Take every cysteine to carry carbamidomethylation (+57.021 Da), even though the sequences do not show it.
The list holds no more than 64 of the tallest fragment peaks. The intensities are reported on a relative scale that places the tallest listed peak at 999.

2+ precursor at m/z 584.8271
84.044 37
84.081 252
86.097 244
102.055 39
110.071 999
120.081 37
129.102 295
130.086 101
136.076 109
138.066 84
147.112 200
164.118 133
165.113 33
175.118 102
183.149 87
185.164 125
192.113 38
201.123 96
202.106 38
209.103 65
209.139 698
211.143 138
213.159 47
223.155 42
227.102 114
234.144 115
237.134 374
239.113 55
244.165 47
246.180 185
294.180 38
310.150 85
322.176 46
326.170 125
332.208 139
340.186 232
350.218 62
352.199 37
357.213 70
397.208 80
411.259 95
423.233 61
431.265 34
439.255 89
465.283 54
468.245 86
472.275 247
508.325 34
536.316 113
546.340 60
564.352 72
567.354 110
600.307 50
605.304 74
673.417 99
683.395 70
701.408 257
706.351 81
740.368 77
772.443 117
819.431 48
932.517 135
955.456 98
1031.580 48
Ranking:
#1 HVIITHAYSK - 0.99
Molecular formula: C54H85N15O14 | Backbone bonds with an ion: 9 of 9 | Protein's organism: Schistosoma mansoni | Measured neutral mass: 1167.640 Da | Order taken from the database: none
Fragment annotation:
m/z 84.081: imm(K-NH3)
m/z 86.097: imm(L/I)
m/z 110.071: imm(H)
m/z 129.102: y1-H2O
m/z 130.086: y1-NH3
m/z 136.076: imm(Y)
m/z 147.112: y1
m/z 185.164: int(VI-CO)
m/z 209.103: int(HA)
m/z 209.139: a2
m/z 213.159: int(VI)
m/z 234.144: y2
m/z 237.134: b2
m/z 239.113: int(TH)
m/z 310.150: int(THA)
m/z 332.208: b3-H2O
m/z 350.218: b3
m/z 352.199: int(ITH)
m/z 397.208: y3
m/z 423.233: int(ITHA)
m/z 465.283: int(IITH)
m/z 468.245: y4
m/z 546.340: b5-H2O
m/z 564.352: b5
m/z 605.304: y5
m/z 673.417: a6
m/z 683.395: b6-H2O
m/z 701.408: b6
m/z 706.351: y6
m/z 772.443: b7
m/z 819.431: y7
m/z 932.517: y8
m/z 1031.580: y9

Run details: The analysed material came from Schistosoma mansoni. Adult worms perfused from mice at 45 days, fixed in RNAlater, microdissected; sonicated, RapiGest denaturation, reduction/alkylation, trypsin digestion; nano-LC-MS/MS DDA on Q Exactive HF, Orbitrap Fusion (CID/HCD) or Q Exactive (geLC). Sample conditions: material: male head; time: adult, 45 days after mouse infection; sex: male. Peptides were produced with trypsin as the protease.